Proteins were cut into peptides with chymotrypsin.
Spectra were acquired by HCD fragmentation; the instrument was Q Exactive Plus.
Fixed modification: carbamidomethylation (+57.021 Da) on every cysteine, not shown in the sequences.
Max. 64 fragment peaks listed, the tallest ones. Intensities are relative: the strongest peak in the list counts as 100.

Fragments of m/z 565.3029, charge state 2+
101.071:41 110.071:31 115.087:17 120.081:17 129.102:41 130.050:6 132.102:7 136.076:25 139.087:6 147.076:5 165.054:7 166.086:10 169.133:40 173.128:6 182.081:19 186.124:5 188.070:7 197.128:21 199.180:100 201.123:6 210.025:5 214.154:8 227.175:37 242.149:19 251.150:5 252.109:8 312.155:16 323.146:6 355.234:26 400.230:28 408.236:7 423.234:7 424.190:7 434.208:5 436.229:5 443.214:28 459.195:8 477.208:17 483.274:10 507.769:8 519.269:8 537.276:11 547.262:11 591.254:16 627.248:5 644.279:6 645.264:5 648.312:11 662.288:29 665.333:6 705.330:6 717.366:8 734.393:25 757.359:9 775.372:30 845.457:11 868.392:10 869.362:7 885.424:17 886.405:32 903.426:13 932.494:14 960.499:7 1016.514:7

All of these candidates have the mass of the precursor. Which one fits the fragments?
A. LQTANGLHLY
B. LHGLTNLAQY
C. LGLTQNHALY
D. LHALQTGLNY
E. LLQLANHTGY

Choice E (LLQLANHTGY). Matching the b and y ions to the spectrum gives 3 for A, 3 for B, 2 for C, 3 for D and 9 for E.

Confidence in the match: 99%
Peaks accounted for: 182.081: y1, 477.208: y4, 591.254: y5, 662.288: y6, 775.372: y7, 903.426: y8, 1016.514: y9, 227.175: b2, 355.234: b3, 459.195: y4-H2O, 644.279: y6-H2O, 645.264: y6-NH3, 757.359: y7-H2O, 885.424: y8-H2O, 886.405: y8-NH3, 443.214: y8-H2O^2+, 199.180: a2, 214.154: LQ-CO internal, 242.149: LQ internal, 252.109: NH internal, 323.146: ANH internal, 424.190: ANHT internal, 436.229: LANH internal, 101.071: Imm-Q, 110.071: Imm-H, 136.076: Imm-Y